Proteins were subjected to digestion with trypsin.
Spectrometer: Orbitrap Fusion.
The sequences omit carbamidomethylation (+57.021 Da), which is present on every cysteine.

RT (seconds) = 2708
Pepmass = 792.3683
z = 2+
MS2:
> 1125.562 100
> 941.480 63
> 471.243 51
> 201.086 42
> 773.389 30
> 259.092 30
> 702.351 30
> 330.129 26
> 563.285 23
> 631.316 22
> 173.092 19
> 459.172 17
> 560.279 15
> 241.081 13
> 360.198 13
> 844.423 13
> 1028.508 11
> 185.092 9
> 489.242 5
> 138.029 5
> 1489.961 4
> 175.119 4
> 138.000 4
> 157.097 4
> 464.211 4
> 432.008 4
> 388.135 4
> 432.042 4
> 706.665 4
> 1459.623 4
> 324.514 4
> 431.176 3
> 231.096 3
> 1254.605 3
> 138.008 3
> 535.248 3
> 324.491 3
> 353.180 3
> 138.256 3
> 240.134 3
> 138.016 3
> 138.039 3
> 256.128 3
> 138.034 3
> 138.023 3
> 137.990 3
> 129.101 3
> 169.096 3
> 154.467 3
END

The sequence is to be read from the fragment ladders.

The precursor at m/z 792.3683, charge 2+, has a neutral mass of 1582.722 Da.

The y series goes from the C-terminus, and its starting value is water plus a proton (19.018):
y1 175.119: +156.101 = R
y3 360.198: +185.079 = a gap consistent with A + N, or G + Q
y4 489.242: +129.044 = E
y5 560.279: +71.037 = A
y6 631.316: +71.037 = A
y7 702.351: +71.035 = A
y8 773.389: +71.038 = A
y9 844.423: +71.034 = A
y10 941.480: +97.057 = P
y11 1028.508: +87.028 = S
y12 1125.562: +97.054 = P
y13 1254.605: +129.043 = E
Taking the last y ion from MH+ leaves 329.12 = a gap, not read here

The b series is read from the N-terminus and starts from a proton (1.007):
b2 201.086: +200.079 = a gap consistent with A + E
b3 330.129: +129.043 = E
b4 459.172: +129.043 = E

Putting the steps together: [gap 200.079]EEPSPAAAAAE[gap 185.079]R. This is not a full sequence.

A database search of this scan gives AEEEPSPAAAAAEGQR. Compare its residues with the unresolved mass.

AE weighs 200.080, for the gap of 200.079.
GQ weighs 185.080, for the gap of 185.079.
Peptide mass: 1582.722 Da (calculated).

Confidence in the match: 0.99
Ions assigned: 157.097 (int PS-CO), 169.096 (int PA), 173.092 (a(2)), 175.119 (y(1)), 185.092 (int PS), 201.086 (b(2)), 231.096 (int EE-CO), 240.134 (int PAA), 241.081 (int EE-H2O), 256.128 (int SPA), 259.092 (int EE), 330.129 (b(3)), 353.180 (int PSPA), 360.198 (y(3)), 388.135 (int EEE), 431.176 (a(4)), 459.172 (b(4)), 471.243 (y(10) 2+), 489.242 (y(4)), 560.279 (y(5)), 563.285 (y(12) 2+), 631.316 (y(6)), 702.351 (y(7)), 773.389 (y(8)), 844.423 (y(9)), 941.480 (y(10)), 1028.508 (y(11)), 1125.562 (y(12)), 1254.605 (y(13))